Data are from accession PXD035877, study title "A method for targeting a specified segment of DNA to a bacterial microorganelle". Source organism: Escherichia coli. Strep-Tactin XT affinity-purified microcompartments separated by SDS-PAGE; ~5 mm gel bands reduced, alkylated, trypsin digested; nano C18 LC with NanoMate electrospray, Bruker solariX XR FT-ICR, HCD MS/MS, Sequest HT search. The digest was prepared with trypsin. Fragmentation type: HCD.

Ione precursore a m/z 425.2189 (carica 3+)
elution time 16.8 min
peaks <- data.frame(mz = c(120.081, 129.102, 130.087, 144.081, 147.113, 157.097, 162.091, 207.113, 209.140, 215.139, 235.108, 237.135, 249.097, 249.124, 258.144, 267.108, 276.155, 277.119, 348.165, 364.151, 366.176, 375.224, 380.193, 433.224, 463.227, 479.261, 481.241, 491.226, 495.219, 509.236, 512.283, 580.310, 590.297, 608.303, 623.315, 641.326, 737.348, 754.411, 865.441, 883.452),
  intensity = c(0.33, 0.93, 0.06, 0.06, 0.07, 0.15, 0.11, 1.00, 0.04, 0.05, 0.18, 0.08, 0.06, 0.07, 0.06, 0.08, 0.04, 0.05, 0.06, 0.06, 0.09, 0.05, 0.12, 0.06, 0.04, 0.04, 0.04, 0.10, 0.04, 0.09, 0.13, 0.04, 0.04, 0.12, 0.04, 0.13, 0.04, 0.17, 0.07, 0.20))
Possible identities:
1) GVSFEIEHVEK: 99%
Modified residues: none; Monoisotopic mass: 1272.6350 Da; Intensity explained: 88%; Bond coverage: 8 of 10; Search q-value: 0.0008; From protein: Stringent starvation protein A (sspA, P0ACA5); Protein positions: 33-43; Taxon: Escherichia coli; Precursor neutral mass: 1272.635 Da; Order taken from the database: G1-V2, S3-F4
What each peak is:
m/z 120.081: immonium F
m/z 129.102: a2
m/z 130.087: y1-NH3
m/z 147.113: y1
m/z 157.097: b2
m/z 207.113: int(SF-CO)
m/z 209.140: int(HV-CO)
m/z 235.108: int(SF)
m/z 237.135: int(HV)
m/z 249.097: int(EH-H2O)
m/z 249.124: int(FE-CO)
m/z 258.144: y2-H2O
m/z 267.108: int(EH)
m/z 276.155: y2
m/z 277.119: int(FE)
m/z 348.165: int(EHV-H2O)
m/z 364.151: int(SFE)
m/z 366.176: int(EHV)
m/z 375.224: y3
m/z 380.193: int(IEH)
m/z 433.224: y7-H2O(2+)
m/z 479.261: int(IEHV)
m/z 495.219: int(EHVE)
m/z 509.236: int(EIEH)
m/z 512.283: y4
m/z 623.315: y5-H2O
m/z 641.326: y5
m/z 754.411: y6
m/z 865.441: y7-H2O
m/z 883.452: y7